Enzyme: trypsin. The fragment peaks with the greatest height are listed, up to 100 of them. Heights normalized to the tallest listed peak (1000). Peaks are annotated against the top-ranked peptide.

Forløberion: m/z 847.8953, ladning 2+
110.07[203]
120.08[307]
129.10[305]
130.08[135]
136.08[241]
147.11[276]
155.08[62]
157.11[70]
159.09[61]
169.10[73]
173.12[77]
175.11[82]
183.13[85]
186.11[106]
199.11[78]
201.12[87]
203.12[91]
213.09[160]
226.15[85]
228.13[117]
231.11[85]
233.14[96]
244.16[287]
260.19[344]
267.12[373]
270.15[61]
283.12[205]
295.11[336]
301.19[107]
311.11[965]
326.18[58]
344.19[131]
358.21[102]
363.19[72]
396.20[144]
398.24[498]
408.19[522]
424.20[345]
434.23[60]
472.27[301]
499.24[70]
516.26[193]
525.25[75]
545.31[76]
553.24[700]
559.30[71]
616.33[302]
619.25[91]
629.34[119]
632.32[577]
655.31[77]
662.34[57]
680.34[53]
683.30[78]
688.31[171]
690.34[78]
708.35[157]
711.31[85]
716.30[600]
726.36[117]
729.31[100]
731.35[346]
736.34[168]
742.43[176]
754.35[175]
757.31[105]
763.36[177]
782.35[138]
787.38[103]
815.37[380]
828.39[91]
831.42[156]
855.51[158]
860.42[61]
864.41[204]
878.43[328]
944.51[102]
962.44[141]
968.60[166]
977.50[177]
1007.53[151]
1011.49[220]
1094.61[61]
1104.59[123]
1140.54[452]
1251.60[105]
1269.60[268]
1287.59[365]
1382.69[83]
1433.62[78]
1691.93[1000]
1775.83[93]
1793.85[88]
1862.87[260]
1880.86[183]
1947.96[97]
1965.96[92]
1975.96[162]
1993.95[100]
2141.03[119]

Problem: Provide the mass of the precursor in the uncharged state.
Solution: It is 1693.776 Da, since (m/z − 1.00728) × 2 gives that value.

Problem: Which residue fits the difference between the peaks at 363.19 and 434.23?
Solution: Gap of 71.04 observed, consistent with residue mass 71.04 for alanine (A).

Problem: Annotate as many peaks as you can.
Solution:
632.32,y6+
408.19,b3+
267.12,a2+
1287.59,y11+
424.20,y8-NH3++
295.11,b2+
120.08,Imm-F
147.11,y1+
1269.60,y11-H2O+
1011.49,y9+
864.41,y8+
763.36,y7+
231.11,b2-CH4SO+
363.19,y3+
270.15,int. PTA
434.23,y4+

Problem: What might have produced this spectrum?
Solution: M(+15.99)FLFEFTMPTASEK
Estimated probability: 0.99

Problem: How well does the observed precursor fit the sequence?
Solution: Taking 847.8939 as the calculated m/z, the error equals +1.7 ppm.

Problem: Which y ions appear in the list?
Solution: y1, y3, y4, y6, y7, y8, y9 and y11.

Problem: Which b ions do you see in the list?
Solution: b2 and b3.

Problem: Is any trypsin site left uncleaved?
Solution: Zero missed sites.